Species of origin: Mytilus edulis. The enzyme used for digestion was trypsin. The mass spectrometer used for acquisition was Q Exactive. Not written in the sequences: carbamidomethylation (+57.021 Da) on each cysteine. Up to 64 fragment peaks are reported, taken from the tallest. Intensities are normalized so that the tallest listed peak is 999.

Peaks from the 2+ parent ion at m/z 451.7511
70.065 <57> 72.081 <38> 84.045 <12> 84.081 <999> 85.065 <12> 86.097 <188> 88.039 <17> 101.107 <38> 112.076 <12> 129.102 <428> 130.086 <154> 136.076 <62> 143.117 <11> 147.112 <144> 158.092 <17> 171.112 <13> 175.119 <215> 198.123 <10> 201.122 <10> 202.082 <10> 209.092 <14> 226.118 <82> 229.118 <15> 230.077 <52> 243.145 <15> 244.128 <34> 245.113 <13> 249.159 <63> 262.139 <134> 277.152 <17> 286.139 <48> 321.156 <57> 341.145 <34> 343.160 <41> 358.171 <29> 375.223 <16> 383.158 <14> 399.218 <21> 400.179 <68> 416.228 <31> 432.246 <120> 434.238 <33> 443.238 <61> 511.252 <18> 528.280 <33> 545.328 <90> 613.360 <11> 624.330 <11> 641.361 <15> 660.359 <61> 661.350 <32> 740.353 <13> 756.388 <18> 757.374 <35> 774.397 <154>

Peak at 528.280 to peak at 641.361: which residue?
For a gap of 113.081, the match is leucine or isoleucine (L/I), with residue mass 113.084.

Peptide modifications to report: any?
No, none to report.

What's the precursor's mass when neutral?
Multiplying (m/z − 1.00728) by 2 gives a neutral mass of 901.488 Da.

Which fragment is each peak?
147.112  y1
262.139  y2
375.223  y3
432.246  y4
545.328  y5
660.359  y6
774.397  y7
243.145  b2
358.171  b3
528.280  b5
641.361  b6
756.388  b7
129.102  y1-H2O
130.086  y1-NH3
244.128  y2-H2O
245.113  y2-NH3
757.374  y7-NH3
226.118  b2-NH3
341.145  b3-NH3
511.252  b5-NH3
624.330  b6-NH3
101.107  a1
443.238  precursor-NH3 2+
286.139  internal-DLG
343.160  internal-NDL
400.179  internal-NDLG
84.081  imm K-NH3
86.097  imm L/I
88.039  imm D

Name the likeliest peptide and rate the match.
1) KNDLGLDK, confident, 99%

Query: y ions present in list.
y1, y2, y3, y4, y5, y6 and y7.

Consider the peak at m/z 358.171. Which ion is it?
Peak at m/z 358.171, assigned b3: the first 3 residues (KND), charge 1+.

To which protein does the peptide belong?
Uncharacterized protein (MEDL_50098, A0A8S3U9X9), residues 20 to 27.

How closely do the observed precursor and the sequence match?
The computed m/z is 451.7507; the error is therefore +0.8 ppm.